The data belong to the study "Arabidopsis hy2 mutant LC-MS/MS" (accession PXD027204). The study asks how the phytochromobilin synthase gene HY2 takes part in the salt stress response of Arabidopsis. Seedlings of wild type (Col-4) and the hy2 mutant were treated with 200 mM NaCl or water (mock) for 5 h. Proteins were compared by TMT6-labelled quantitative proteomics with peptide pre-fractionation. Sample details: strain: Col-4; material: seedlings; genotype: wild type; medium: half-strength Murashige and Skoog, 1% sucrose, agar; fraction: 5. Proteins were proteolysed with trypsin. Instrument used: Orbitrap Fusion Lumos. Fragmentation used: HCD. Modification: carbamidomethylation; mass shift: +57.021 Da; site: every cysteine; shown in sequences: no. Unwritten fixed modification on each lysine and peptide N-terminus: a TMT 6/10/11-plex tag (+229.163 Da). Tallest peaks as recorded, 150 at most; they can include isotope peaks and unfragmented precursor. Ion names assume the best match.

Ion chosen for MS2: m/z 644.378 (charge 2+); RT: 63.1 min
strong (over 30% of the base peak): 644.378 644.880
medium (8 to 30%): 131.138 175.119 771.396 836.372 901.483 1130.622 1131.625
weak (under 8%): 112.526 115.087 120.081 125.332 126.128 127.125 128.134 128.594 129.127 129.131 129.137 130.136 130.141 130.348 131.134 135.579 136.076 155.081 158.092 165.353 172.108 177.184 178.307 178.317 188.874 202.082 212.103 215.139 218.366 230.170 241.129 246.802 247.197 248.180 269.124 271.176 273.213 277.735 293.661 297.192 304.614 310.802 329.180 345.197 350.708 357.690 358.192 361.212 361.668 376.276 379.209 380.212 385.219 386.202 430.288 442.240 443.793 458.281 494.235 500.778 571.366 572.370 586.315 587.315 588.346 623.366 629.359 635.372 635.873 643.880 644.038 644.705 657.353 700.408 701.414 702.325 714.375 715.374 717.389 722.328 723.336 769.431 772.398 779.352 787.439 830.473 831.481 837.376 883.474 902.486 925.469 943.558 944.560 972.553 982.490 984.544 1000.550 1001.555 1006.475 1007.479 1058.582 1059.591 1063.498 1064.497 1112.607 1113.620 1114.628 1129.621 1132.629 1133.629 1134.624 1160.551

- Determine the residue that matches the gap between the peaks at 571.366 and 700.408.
  The match is glutamate (E): gap 129.042, residue mass 129.043.

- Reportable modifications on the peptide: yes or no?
  No, nothing to report.

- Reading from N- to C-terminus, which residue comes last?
  Arginine, R.

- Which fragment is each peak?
  175.119 y1, 588.346 y5, 717.389 y6, 830.473 y7, 943.558 y8, 345.197 b1, 458.281 b2, 571.366 b3, 700.408 b4, 787.439 b5, 901.483 b6, 1000.550 b7, 158.092 y1-NH3, 271.176 y2-NH3, 769.431 b5-H2O, 883.474 b6-H2O, 430.288 a2, 972.553 a7, 635.372 precursor-H2O^2+, 644.378 precursor^2+, 230.170 intact tag, 126.128 tag reporter, 127.125 tag reporter, 128.134 tag reporter, 129.127 tag reporter, 129.131 tag reporter, 129.137 tag reporter, 130.136 tag reporter, 130.141 tag reporter, 131.134 tag reporter, 131.138 tag reporter, 572.370 b3 isotope, 635.873 precursor-H2O^2+ isotope, 644.880 precursor^2+ isotope, 701.414 b4 isotope, 831.481 y7 isotope, 902.486 b6 isotope, 944.560 y8 isotope, 1001.555 b7 isotope

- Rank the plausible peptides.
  {"DLIESNVLR": "99%"}
Probable co-eluting peptide: GGQGGAGGPGGLGGPMDFGR (3+, m/z 644.32): 379.209 y3, 494.235 y4, 586.315 b5, 657.353 b6, 714.375 b7, 722.328 y6, 771.396 b8, 779.352 y7, 836.372 y8, 925.469 b10, 982.490 b11, 1006.475 y10, 1063.498 y11, 1160.551 y12